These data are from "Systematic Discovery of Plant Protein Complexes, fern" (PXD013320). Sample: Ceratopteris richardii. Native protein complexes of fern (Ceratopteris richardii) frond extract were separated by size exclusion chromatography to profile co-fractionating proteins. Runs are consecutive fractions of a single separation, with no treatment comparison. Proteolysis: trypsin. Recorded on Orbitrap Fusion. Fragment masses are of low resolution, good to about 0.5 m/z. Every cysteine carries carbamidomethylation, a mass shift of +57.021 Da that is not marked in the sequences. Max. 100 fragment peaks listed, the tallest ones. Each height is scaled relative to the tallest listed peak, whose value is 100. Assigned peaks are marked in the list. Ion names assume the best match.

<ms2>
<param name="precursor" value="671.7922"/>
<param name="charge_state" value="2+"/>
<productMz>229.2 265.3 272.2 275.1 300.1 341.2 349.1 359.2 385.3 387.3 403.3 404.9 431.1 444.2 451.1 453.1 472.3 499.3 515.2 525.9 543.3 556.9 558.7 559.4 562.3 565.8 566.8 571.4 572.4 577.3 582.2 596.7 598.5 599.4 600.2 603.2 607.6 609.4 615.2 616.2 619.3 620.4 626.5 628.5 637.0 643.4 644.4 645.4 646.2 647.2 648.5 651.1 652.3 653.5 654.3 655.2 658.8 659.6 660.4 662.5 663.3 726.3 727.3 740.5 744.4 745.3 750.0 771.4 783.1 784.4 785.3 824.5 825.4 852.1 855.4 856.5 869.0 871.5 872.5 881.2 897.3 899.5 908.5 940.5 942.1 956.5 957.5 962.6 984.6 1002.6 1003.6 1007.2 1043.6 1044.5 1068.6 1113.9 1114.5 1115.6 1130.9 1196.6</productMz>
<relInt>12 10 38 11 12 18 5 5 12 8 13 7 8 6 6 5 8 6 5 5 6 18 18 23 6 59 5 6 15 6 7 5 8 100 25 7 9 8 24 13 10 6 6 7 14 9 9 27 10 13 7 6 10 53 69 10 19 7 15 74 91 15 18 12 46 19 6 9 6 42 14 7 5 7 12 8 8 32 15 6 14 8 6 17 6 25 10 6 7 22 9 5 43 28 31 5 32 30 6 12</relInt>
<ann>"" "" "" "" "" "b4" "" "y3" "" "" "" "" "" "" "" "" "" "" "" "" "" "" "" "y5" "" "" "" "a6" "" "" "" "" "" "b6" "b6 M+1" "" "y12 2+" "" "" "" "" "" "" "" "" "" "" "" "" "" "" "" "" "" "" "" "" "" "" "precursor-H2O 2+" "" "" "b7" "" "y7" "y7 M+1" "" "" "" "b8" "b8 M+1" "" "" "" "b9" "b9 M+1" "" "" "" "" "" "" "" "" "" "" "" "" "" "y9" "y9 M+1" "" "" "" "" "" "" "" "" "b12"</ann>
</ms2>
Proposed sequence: EGPGEEQGAEPDK - high
Modifications: none; Calculated mass: 1341.5685 Da; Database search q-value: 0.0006; Order not shown by the fragments: G2-G4, P11-D12